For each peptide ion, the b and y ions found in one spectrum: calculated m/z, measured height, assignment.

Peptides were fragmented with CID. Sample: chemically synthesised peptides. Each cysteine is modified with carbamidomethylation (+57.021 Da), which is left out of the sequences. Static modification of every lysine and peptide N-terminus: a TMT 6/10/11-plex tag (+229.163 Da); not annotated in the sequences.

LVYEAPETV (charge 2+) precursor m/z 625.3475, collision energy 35
219.1339	6	y2
343.2543	1	b1
442.3227	4	b2
445.2293	74	y4
516.2664	21	y5
605.3860	7	b3
645.3090	4	y6
734.4286	16	b4
805.4657	100	b5
808.3723	4	y7
902.5185	1	b6
907.4407	1	y8
1031.5610	19	b7
1132.6088	1	b8

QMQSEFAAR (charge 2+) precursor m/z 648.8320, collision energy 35
246.1561	2	y2
317.1932	3	y3
358.2288	38	b1
464.2616	67	y4
489.2693	16	b2
593.3042	4	y5
617.3278	31	b3
680.3362	17	y6
704.3599	12	b4
808.3948	19	y7
833.4025	100	b5
939.4353	62	y8
980.4709	30	b6
1051.5081	34	b7
1122.5452	40	b8

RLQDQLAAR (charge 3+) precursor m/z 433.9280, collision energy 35
175.1190	14	y1
193.6393	2	b1++
246.1561	4	y2
250.1813	2	b2++
314.2106	5	b3++
317.1932	19	y3
337.1850	1	y6++
371.7241	100	b4++
386.2713	1	b1
430.2773	3	y4
492.2954	21	b6++
499.3554	7	b2
527.8140	37	b7++
558.3358	43	y5
563.3325	37	b8++
673.3628	5	y6
742.4409	1	b4
801.4213	1	y7

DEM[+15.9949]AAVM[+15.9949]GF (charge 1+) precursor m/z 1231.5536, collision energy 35
345.1971	3	b1
474.2397	14	b2
540.2487	1	y5
611.2858	2	y6
621.2751	10	b3
692.3123	16	b4
758.3212	3	y7
763.3494	48	b5
862.4178	100	b6
887.3638	11	y8
1009.4532	53	b7
1066.4746	27	b8

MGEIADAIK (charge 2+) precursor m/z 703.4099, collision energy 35
361.2107	8	b1
376.2757	29	y1
418.2321	5	b2
489.3598	10	y2
547.2748	40	b3
560.3969	92	y3
660.3588	20	b4
675.4238	14	y4
731.3959	13	b5
746.4610	21	y5
846.4229	100	b6
859.5450	22	y6
917.4600	21	b7
988.5876	3	y7
1030.5441	19	b8
1045.6091	20	y8

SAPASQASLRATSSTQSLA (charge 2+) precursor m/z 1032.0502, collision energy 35
317.2022	16	b1
388.2393	38	b2
485.2921	3	b3
511.2673	1	y10++
519.2773	1	y5
556.3292	20	b4
606.3093	1	y6
643.3613	15	b5
685.8831	1	b12++
729.3991	3	b13++
754.3892	4	y15++
771.4199	33	b6
772.9152	9	b14++
794.3890	2	y8
823.4390	3	b15++
838.4341	9	y17++
842.4570	35	b7
865.4261	3	y9
873.9527	13	y18++
887.4683	3	b16++
929.4890	32	b8
930.9843	12	b17++
987.5263	13	b18++
1021.5273	35	y10
1042.5730	21	b9
1134.6113	29	y11
1221.6433	54	y12
1292.6804	49	y13
1370.7589	3	b12
1420.7390	18	y14
1507.7711	27	y15
1578.8082	10	y16
1645.8707	1	b15
1675.8610	100	y17
1746.8981	17	y18

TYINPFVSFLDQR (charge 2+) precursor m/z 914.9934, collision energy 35
303.1775	55	y2
331.2179	11	b1
418.2045	2	y3
494.2812	32	b2
531.2885	2	y4
607.3653	35	b3
678.3569	5	y5
721.4082	66	b4
765.3890	23	y6
818.4610	4	b5
864.4574	8	y7
965.5294	16	b6
1011.5258	5	y8
1064.5978	32	b7
1108.5786	65	y9
1151.6299	10	b8
1222.6215	48	y10
1298.6982	4	b9
1335.7056	18	y11
1411.7823	8	b10
1498.7689	19	y12
1526.8092	100	b11
1654.8678	5	b12

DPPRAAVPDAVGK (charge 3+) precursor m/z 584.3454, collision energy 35
345.1971	33	b1
376.2757	3	y1
408.2448	1	y6++
419.2426	1	b6++
433.2972	7	y2
468.7769	4	b7++
517.3032	1	b8++
532.3656	8	y3
539.3027	2	b3
574.8167	28	b9++
603.4027	21	y4
606.8668	2	y10++
610.3353	3	b10++
655.3931	1	y11++
659.8694	2	b11++
688.3802	3	b12++
695.4038	4	b4
703.9195	100	y12++
718.4297	1	y5
815.4824	6	y6
936.5464	1	b7

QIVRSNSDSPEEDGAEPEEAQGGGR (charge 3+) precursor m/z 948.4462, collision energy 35
346.1833	2	y4
358.2288	4	b1
363.7448	1	b4++
450.7121	4	y9++
464.2823	1	b6++
471.3128	6	b2
474.2419	2	y5
507.7983	2	b7++
545.2791	10	y6
565.3118	88	b8++
570.3813	5	b3
608.8278	7	b9++
657.3542	2	b10++
674.3217	10	y7
721.8755	19	b11++
726.4824	2	b4
786.3968	20	b12++
803.3642	3	y8
814.3452	3	y16++
843.9103	100	b13++
872.4210	10	b14++
900.4170	67	y9
907.9395	23	b15++
927.5573	2	b6
958.8907	5	y19++
972.4608	57	b16++
1020.9872	1	b17++
1029.4596	11	y10
1085.5085	9	b18++
1100.4967	4	y11
1129.6163	13	b8
1137.4786	2	y22++
1150.0298	7	b19++
1157.5182	77	y12
1185.5483	4	b20++
1187.0129	2	y23++
1216.6483	8	b9
1243.5549	7	y24++
1249.5776	4	b21++
1272.5450	12	y13
1306.5991	1	b23++
1335.1099	4	b24++
1401.5876	6	y14
1442.7437	2	b11
1530.6302	3	y15
1571.7863	2	b12
1627.6831	4	y16
1686.8132	2	b13
1714.7151	32	y17
1814.8718	1	b15
1943.9144	3	b16

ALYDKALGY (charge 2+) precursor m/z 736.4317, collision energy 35
301.2073	13	b1
414.2914	15	b2
525.3234	24	b5++
560.8420	66	b6++
577.3547	9	b3
617.3840	100	b7++
645.8947	51	b8++
692.3817	88	b4
780.4817	75	y5
895.5087	13	y6
1058.5720	21	y7
1120.6766	1	b6
1171.6560	16	y8

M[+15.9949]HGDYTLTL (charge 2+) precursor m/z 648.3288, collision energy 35
233.1496	5	y2
343.6601	1	b4++
346.2336	1	y3
425.1918	4	b5++
460.2296	2	y8++
475.7156	28	b6++
514.2645	4	b2
532.2576	40	b7++
582.7815	100	b8++
610.3447	3	y5
686.3129	4	b4
849.3763	4	b5
950.4240	5	b6
1063.5081	6	b7

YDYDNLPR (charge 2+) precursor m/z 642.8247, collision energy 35
272.1717	4	y2
385.2558	2	y3
393.2336	5	b1
499.2987	100	y4
508.2605	41	b2
614.3256	2	y5
671.3238	3	b3
777.3890	31	y6
786.3508	87	b4
892.4159	6	y7
900.3937	9	b5
1013.4777	16	b6
1110.5305	2	b7

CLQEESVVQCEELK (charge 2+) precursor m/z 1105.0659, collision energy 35
376.2757	41	y1
390.2009	40	b1
489.3598	32	y2
503.2849	20	b2
617.3392	4	y8++
618.4024	29	y3
631.3435	38	b3
660.8552	1	y9++
747.4450	22	y4
760.3861	44	b4
789.8978	1	y11++
853.9271	2	y12++
889.4287	100	b5
907.4756	67	y5
976.4607	64	b6
1035.5342	69	y6
1075.5292	76	b7
1134.6027	82	y7
1174.5975	96	b8
1233.6710	36	y8
1302.6561	57	b9
1320.7031	65	y9
1449.7456	35	y10
1462.6868	10	b10
1578.7882	31	y11
1591.7294	14	b11
1706.8468	16	y12
1720.7720	26	b12
1819.9309	17	y13
1833.8560	19	b13